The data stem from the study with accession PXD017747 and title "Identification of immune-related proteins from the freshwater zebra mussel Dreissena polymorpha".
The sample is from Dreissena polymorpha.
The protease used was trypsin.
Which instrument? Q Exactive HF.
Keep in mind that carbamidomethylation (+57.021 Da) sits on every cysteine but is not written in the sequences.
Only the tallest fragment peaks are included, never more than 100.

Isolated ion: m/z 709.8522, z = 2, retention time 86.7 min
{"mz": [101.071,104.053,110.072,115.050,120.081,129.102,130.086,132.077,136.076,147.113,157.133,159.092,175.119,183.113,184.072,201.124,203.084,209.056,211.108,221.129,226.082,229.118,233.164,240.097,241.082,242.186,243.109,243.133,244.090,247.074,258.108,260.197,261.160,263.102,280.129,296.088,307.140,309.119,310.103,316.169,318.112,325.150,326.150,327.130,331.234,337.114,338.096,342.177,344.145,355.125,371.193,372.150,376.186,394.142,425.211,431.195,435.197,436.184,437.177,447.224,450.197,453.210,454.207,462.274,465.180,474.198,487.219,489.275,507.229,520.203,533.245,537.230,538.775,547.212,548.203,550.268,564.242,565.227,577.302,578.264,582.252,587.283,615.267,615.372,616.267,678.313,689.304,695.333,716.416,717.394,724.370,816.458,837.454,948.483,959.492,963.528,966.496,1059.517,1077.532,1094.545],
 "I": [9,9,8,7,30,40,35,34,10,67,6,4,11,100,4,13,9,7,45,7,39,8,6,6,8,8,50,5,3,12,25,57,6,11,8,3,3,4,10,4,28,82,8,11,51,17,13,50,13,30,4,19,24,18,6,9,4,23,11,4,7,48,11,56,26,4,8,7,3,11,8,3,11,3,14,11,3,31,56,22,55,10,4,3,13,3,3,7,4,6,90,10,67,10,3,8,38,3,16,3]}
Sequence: (pyro)-QVNQELFDMALK
Conf.: firm
Competing matches: none
Elemental formula: C63H99N15O20S; Monoisotopic mass: 1417.6912 Da; Precursor error: -0.9 ppm; Backbone bonds with an ion: 10 of 11; Neutral mass: 1417.690 Da; Residues the ladder does not order: Q1-V2
Marked peaks: a2 (183.113); y6 (724.370); b3 (325.150); y7 (837.454); y1 (147.113); y2 (260.197); y4 (462.274); y5 (577.302); b5 (582.252); y3 (331.234); int(NQ) (243.109); int(VNQ) (342.177); b4 (453.210); b2 (211.108); y1-18 (129.102); y8 (966.496); y1-17 (130.086); b5-17 (565.227); immonium F (120.081); int(DMA) (318.112); int(FDMA) (465.180); int(QE) (258.108); int(LFD) (376.186); b4-17 (436.184); int(NQE) (372.150); int(FDM) (394.142); y9-17 (1077.532); int(DM) (247.074); y9-18^2 (538.775); int(FD) (263.102); y8-18 (948.483); immonium Q (101.071); int(MA) (203.084); int(DMAL) (431.195); immonium M (104.053); y2-18 (242.186); b6 (695.333); int(QE-18) (240.097); int(LF) (261.160); int(LF-28) (233.164); a4 (425.211); int(EL) (243.133); int(MAL) (316.169); b4-18 (435.197); int(QEL) (371.193); y9 (1094.545); b6-17 (678.313); b3-18 (307.140); b5-18 (564.242); int(LFDM) (507.229)
Likely interfering peptide: DLDLFVLDNSIR, charge 2, m/z 710.38; its peaks: y1 (175.119); b2 (229.118); b3 (344.145); y4 (489.275); y7 (816.458); y8 (963.528)